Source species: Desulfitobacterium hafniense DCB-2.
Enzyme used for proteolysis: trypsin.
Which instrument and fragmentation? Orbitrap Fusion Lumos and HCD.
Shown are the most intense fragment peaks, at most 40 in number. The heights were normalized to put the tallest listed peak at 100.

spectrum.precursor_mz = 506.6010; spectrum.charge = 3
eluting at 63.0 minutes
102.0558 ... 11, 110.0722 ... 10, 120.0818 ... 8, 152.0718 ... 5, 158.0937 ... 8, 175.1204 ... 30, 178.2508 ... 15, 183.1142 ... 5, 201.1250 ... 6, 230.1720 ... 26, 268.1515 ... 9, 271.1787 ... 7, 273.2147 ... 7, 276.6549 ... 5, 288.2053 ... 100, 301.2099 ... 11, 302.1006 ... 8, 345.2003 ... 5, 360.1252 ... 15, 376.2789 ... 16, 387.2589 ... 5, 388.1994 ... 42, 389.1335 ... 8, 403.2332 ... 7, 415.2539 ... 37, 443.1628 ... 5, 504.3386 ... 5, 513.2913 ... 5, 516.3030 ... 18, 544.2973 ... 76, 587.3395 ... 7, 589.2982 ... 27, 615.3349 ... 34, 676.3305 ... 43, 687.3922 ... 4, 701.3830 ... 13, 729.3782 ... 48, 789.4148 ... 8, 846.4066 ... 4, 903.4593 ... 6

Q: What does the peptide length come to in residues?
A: 12 residues in total.

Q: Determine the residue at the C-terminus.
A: Arginine (R).

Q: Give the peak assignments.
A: y1 +R 175.1204, y2 +I 288.2053, y3 +D 403.2332, y5 +GE 589.2982, y6 +S 676.3305, y7 +L 789.4148, y8 +N 903.4593, b1 +[TMT6plex]-A 301.2099, b2 +N 415.2539, b3 +E 544.2973, b4 +A 615.3349, b5 +N 729.3782, y1-NH3 158.0937, y2-NH3 271.1787, a1 273.2147, a2 387.2589, a3 516.3030, a4 587.3395, a5 701.3830, internal LS-H2O 183.1142, internal LS 201.1250, internal GED 302.1006, internal SGED 389.1335, imm E 102.0558, intact tag 230.1720

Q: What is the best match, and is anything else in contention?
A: [TMT6plex]-ANEANLSGEDIR
Estimated confidence: near certain

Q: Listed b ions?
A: b1, b2, b3, b4 and b5.